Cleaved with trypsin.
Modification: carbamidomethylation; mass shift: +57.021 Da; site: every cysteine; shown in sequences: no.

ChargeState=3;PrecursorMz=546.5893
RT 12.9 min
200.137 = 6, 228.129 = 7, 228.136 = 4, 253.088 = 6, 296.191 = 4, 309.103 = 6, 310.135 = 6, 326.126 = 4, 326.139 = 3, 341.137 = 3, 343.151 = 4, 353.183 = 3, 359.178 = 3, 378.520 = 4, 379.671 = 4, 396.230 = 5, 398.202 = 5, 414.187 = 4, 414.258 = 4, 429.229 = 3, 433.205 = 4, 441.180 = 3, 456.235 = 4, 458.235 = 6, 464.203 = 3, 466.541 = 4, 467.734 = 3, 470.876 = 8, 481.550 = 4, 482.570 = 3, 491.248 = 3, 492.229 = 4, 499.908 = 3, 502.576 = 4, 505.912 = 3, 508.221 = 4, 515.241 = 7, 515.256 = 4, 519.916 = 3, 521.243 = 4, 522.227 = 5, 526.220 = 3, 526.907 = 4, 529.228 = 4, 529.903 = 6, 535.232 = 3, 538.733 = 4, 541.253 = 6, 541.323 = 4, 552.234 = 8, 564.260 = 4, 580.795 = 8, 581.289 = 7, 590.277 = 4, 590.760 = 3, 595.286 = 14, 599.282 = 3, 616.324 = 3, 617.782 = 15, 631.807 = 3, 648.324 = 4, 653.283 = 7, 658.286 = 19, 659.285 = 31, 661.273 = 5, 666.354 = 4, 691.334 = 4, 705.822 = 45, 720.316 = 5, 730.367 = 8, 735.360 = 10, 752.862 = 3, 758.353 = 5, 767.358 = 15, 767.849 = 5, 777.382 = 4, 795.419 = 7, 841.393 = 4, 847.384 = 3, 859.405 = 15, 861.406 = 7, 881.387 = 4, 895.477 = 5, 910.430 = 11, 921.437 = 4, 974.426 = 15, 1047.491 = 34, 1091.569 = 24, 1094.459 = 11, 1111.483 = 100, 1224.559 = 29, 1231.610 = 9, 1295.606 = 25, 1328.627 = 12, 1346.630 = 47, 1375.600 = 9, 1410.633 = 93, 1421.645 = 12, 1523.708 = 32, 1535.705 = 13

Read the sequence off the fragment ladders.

The uncharged mass of the precursor at m/z 546.5893 (3+) is 1636.746 Da.

Reading from the C-terminal end, the y series starts at water plus a proton (19.018):
y? 522.227: +503.209 = a stretch of undetermined residues
y? 659.285: +137.058 = H
y? 758.353: +99.068 = V
y? 859.405: +101.052 = T
y? 974.426: +115.021 = D
y? 1111.483: +137.057 = H
y? 1224.559: +113.076 = L/I
y? 1295.606: +71.047 = A
y? 1410.633: +115.027 = D
y? 1523.708: +113.075 = L/I
Spacing between the final y ion and MH+: 114.05 = N

From a start of one proton (1.007), the b ions read from the N-terminal end:
b2 228.136: +227.129 = a gap that fits A + R, or L/I + N, or Q + V (order open)
b3 343.151: +115.015 = D
b4 414.187: +71.036 = A

Together the steps give NLDALHDTVH[gap 503.209], with each open stretch written as its mass. L is written for L/I.

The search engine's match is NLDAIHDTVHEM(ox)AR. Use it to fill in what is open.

503.209 = EM(ox)AR (calculated 503.216)
The whole peptide comes to 1636.763 Da, against 1636.746 measured.

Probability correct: 99%
Annotated peaks: 522.227 -> y4+; 659.285 -> y5+; 758.353 -> y6+; 859.405 -> y7+; 974.426 -> y8+; 1111.483 -> y9+; 1224.559 -> y10+; 1295.606 -> y11+; 1410.633 -> y12+; 705.822 -> y12++; 1523.708 -> y13+; 228.136 -> b2+; 343.151 -> b3+; 414.187 -> b4+; 595.286 -> y5-CH4SO+; 841.393 -> y7-H2O+; 910.430 -> y8-CH4SO+; 1047.491 -> y9-CH4SO+; 1094.459 -> y9-NH3+; 1231.610 -> y11-CH4SO+; 1346.630 -> y12-CH4SO+; 326.126 -> b3-NH3+; 1375.600 -> b12-NH3+; 200.137 -> a2+